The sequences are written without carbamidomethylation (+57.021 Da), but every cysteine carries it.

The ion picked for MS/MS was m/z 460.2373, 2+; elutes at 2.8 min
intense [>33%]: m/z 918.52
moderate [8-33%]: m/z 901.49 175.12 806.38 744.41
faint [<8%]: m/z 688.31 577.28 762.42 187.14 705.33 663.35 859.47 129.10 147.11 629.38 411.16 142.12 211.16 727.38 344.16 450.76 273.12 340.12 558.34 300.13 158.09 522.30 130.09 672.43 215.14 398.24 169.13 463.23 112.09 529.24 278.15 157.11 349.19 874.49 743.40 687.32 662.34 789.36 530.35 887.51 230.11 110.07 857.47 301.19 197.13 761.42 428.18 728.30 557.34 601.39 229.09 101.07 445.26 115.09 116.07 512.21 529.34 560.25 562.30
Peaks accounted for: 147.11 y1 | 278.15 y2 | 349.19 y3 | 463.23 y4 | 577.28 y5 | 705.33 y6 | 806.38 y7 | 215.14 b2 | 129.10 y1-H2O | 130.09 y1-NH3 | 560.25 y5-NH3 | 688.31 y6-NH3 | 789.36 y7-NH3 | 197.13 b2-H2O | 187.14 a2 | 101.07 imm Q
Peptide call: ITQNNAMK
Estimated confidence: 0.99
PTMs: none | Mass error: +0.8 ppm | Intensity explained: 20% | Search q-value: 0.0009

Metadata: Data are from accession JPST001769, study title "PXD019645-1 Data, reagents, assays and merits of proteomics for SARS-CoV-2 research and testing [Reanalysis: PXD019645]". For digestion, trypsin was used. Instrument = Orbitrap Fusion Lumos.